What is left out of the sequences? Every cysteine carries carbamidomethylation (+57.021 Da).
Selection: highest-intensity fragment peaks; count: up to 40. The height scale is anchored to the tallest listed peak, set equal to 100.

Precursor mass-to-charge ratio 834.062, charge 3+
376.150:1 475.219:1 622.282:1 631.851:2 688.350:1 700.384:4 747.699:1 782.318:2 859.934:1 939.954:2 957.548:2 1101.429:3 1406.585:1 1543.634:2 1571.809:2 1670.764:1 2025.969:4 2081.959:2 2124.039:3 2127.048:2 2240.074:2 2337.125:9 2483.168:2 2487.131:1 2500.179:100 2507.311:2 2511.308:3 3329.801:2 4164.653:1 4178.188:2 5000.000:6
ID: YPDVFCFGDHPAHPVLIDCLK
Confidence: confident, 99%
Modified residues: only the fixed ones; Elemental formula: C115H166N28O31S2; Intensity explained: 82%; Backbone bonds with an ion: 11 of 20; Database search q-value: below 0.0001; Measured neutral mass: 2499.164 Da
Labelled peaks: 376.150: b3, 475.219: b4, 622.282: b5, 631.851: y11 2+, 700.384: y12 2+, 782.318: b6, 859.934: y15 2+, 939.954: y16 2+, 957.548: y8, 1101.429: b9, 1406.585: b12, 1543.634: b13, 1571.809: y14, 2025.969: y17, 2240.074: y19, 2337.125: y20, 2500.179: precursor

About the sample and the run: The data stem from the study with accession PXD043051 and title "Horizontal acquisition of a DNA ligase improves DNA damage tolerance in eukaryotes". The sample material stems from Adineta vaga. Conditions of this sample: material: whole animal soluble protein extract. For digestion, trypsin was used. Instrument used: timsTOF Pro.